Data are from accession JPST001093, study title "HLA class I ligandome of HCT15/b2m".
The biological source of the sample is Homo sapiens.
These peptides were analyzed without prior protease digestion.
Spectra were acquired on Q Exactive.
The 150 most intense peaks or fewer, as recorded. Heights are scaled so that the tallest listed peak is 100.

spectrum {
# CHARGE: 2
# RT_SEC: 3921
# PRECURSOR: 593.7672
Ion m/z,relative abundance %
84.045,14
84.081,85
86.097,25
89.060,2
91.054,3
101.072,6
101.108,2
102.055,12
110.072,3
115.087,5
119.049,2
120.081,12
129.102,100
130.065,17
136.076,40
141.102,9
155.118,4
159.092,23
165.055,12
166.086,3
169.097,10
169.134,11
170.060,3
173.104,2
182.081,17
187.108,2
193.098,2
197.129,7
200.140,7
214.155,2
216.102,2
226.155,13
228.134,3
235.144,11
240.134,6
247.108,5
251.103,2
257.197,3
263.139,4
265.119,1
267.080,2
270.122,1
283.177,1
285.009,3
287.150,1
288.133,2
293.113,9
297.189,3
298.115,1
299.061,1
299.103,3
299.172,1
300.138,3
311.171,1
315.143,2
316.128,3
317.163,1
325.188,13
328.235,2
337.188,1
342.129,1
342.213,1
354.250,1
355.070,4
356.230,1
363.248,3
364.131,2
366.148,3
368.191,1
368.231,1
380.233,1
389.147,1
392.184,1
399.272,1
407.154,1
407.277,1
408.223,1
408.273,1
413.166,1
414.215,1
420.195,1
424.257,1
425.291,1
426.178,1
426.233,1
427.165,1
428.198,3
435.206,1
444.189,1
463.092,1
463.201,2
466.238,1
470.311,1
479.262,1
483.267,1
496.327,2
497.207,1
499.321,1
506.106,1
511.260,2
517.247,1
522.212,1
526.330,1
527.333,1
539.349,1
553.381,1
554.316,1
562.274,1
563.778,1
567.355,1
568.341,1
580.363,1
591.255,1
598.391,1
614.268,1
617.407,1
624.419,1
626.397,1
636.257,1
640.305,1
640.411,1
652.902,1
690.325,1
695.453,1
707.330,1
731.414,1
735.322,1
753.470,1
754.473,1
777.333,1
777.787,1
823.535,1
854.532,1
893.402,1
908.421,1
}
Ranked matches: {"VYCPVQWEY": "very high, 98%"}
Modified residues: none
Intensity explained: 24%
Backbone bonds with an ion: 6 of 8
Source protein: Glutamine--tRNA ligase (QARS1, P47897)
Order not shown by the fragments: V1-Y2, W7-E8
Peaks accounted for: Y immonium at 136.08, W immonium at 159.09, y1+ at 182.08, E-H2O immonium at 84.05, E immonium at 102.06, a2+ at 235.14, y2-H2O+ at 293.11, Q immonium at 101.07, b2+ at 263.14, b3+ at 366.15, b4+ at 463.20, b5+ at 562.27, b6+ at 690.33, a4+ at 435.21, y3+ at 497.21